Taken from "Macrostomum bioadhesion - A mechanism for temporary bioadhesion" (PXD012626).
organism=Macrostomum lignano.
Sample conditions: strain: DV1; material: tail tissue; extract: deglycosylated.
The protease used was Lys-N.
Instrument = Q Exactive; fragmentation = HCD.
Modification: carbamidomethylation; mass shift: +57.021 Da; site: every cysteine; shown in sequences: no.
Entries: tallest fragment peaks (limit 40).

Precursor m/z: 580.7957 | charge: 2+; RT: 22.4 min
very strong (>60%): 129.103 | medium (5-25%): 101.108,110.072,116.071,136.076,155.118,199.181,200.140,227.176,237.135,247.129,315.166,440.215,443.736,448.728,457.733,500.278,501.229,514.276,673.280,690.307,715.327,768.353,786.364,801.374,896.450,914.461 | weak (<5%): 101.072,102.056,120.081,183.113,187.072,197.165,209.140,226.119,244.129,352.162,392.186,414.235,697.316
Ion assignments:
247.129: y2 +LN(+0.98)
200.140: b2 +KA
315.166: b3 +D
501.229: b5 +AD
673.280: b7 +GD
801.374: b8 +K
914.461: b9 +L
457.733: b9^2+
514.276: b10^2+ +L
183.113: b2-NH3
392.186: b8-H2O^2+
896.450: b9-H2O
448.728: b9-H2O^2+
101.108: a1
414.235: GDKL internal
Possible identities:
1. KADADGDKLLN(+0.98) (firm, 99%)
Chemical formula: C48H81N13O20
Bonds covered: 7 of 10
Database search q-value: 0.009
Measured neutral mass: 1159.577 Da